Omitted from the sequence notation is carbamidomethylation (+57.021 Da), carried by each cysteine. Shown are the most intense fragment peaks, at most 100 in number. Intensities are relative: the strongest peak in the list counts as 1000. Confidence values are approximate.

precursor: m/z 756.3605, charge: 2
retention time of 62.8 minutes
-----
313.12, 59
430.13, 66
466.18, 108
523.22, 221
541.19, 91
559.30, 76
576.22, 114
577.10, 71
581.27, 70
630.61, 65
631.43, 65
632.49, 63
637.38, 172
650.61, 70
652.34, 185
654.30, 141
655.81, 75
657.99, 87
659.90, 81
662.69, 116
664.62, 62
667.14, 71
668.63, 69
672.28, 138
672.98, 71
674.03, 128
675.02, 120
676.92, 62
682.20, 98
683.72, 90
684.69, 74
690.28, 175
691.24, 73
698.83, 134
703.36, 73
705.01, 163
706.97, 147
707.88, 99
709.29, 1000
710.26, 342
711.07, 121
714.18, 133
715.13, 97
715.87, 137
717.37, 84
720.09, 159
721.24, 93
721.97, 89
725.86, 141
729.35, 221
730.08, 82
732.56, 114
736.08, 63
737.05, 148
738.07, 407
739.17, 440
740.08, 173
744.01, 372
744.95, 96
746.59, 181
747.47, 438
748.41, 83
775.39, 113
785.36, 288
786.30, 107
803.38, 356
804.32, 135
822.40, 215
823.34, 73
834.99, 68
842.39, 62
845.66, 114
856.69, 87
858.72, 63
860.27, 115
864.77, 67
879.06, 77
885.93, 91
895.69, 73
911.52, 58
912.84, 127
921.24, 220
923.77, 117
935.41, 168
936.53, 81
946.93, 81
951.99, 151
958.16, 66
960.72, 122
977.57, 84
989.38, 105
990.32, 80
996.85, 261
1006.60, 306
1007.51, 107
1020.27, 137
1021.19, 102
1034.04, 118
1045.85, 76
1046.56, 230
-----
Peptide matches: {"GFGDEALIGEGSFGR": "99%"}
Chemical formula: C66H98N18O23
Theoretical neutral mass: 1510.7052 Da
Intensity explained: 36%
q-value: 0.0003
Precursor neutral mass: 1510.706 Da
Order taken from the database: G1-F2, G3-E5, S12-R15
Matched peaks:
y4: 466.18
y5: 523.22
y6: 652.34
y13^2+: 654.30
b7-18: 672.28
b7: 690.28
y7: 709.29
y7 iso1: 710.26
prec-18^2+: 747.47
b8-18: 785.36
b8-18 iso1: 786.30
b8: 803.38
b8 iso1: 804.32
y8: 822.40
y8 iso1: 823.34
b9-18: 842.39
y9: 935.41
y9 iso1: 936.53
b10: 989.38
b10 iso1: 990.32
y10: 1006.60
y10 iso1: 1007.51
b11: 1046.56

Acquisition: Proteins were digested with trypsin. These are CID spectra. The fragment scans are low resolution (about ±0.5 m/z).